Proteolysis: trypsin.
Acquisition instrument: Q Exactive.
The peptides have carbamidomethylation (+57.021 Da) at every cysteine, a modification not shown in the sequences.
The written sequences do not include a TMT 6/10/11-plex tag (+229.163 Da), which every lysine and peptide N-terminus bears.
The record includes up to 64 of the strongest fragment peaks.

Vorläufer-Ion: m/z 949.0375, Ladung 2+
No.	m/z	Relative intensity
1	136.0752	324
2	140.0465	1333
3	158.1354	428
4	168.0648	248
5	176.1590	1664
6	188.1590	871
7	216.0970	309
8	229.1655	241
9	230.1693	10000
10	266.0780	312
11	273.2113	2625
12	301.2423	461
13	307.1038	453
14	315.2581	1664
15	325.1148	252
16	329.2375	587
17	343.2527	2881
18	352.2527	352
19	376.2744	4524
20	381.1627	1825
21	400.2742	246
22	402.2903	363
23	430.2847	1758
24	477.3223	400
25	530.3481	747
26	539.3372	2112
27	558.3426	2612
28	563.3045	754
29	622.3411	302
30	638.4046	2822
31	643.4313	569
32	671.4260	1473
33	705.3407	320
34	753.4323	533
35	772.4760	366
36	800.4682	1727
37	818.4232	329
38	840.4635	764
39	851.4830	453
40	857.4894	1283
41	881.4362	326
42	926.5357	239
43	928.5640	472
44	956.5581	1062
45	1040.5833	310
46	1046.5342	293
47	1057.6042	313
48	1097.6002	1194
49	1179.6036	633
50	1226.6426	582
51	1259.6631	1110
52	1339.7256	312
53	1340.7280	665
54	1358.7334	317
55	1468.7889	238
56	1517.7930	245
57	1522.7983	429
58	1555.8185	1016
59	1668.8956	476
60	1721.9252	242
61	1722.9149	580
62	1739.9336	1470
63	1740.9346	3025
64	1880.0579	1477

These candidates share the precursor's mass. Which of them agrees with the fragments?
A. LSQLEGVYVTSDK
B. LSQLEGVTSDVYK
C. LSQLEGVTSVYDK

Select B (LSQLEGVTSDVYK). Matched b and y ion counts: 12 for A, 19 for B and 15 for C.

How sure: high
Peak identities: 136.08: Y immonium | 216.10: internal SQ | 230.17: cleaved tag | 315.26: a1 | 343.25: b1 | 376.27: y1 | 402.29: a2 | 430.28: b2 | 530.35: a3 | 539.34: y2 | 558.34: b3 | 638.40: y3 | 643.43: a4 | 671.43: b4 | 753.43: y4 | 772.48: a5 | 800.47: b5 | 840.46: y5 | 857.49: b6 | 928.56: a7 | 956.56: b7 | 1040.58: y7 | 1057.60: b8 | 1097.60: y8 | 1226.64: y9 | 1259.66: b10 | 1339.73: y10 | 1340.73: b11-H2O | 1358.73: b11